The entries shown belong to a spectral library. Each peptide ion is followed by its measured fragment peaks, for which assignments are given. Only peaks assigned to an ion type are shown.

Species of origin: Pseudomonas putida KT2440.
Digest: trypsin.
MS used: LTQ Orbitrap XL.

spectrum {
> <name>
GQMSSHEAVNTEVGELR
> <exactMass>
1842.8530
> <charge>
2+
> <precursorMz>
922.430
MZ,Abund,ion
1087.574,1.00,y10+
1216.607,0.86,y11+
917.468,0.71,y8+
913.925,0.68,prec-NH3++
186.087,0.48,b2+
757.290,0.46,b7+
913.435,0.45,prec-H2O++
1016.541,0.39,y9+
1353.673,0.34,y12+
288.204,0.34,y2+
927.395,0.33,b9+
677.341,0.33,y12++
829.901,0.33,y15++
828.333,0.22,b8+
628.248,0.19,b6+
764.374,0.18,y14++
175.118,0.17,y1+
}
P(correct): 0.99

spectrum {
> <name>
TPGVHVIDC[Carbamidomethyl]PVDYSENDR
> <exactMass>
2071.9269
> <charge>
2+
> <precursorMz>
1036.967
MZ,Abund,ion
1482.617,1.00,y12+
1254.508,0.57,y10+
1369.518,0.50,y11+
1027.963,0.38,prec-H2O++
859.875,0.36,y14++
591.323,0.35,b6+
1581.670,0.33,y13+
1094.473,0.29,y9+
474.245,0.16,b5-H2O+
819.430,0.09,b8+
1718.747,0.08,y14+
937.911,0.08,y16++
175.119,0.08,y1+
}
P(correct): 0.90